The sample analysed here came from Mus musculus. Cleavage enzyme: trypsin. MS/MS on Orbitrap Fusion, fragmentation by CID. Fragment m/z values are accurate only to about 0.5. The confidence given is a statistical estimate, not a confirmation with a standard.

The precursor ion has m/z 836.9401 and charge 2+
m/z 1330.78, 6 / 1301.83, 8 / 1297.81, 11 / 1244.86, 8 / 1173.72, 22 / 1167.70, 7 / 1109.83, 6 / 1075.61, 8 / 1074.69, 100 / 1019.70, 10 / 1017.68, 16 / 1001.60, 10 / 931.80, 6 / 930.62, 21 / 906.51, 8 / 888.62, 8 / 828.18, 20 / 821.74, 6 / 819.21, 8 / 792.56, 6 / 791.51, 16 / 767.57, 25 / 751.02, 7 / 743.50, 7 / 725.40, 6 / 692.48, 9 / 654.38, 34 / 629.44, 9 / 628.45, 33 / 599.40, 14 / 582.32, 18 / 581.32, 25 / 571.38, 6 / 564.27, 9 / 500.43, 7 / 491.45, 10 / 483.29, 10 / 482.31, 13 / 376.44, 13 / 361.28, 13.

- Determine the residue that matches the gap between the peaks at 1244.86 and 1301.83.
  The gap comes to 56.97. The residue that fits is glycine (G), residue mass 57.02.

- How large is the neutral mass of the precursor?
  Neutral mass = 2 × (m/z − 1.00728) = 1671.866 Da.

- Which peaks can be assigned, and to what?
  y7+ (1074.69), y3+ (654.38), a8+ (628.45), y4+ (767.57), b7-H2O+ (581.32), y8+ (1173.72), y5+ (930.62), precursor-H2O++ (828.18), y6+ (1017.68), b7+ (599.40), b6-H2O+ (482.31), y1+ (376.44), b13+ (1297.81), b11+ (1019.70), y2+ (491.45), b11-H2O+ (1001.60), b10-H2O+ (888.62), b10+ (906.51), y7+ isotope (1075.61), y9+ (1244.86), y10+ (1301.83), b6+ (500.43), b9+ (743.50), y5+ isotope (931.80), a7+ (571.38), b9-H2O+ (725.40)

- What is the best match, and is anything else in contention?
  1. GVNTGAVGSYIYDK(tmt) (confidence 99%)

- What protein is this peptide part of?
  Cysteine-rich protein 2 (Crip2, Q9DCT8), residues 187 to 200.

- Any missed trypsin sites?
  Zero.

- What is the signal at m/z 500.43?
  The ion b6+ accounts for m/z 500.43: the first 6 residues (GVNTGA), charge 1+.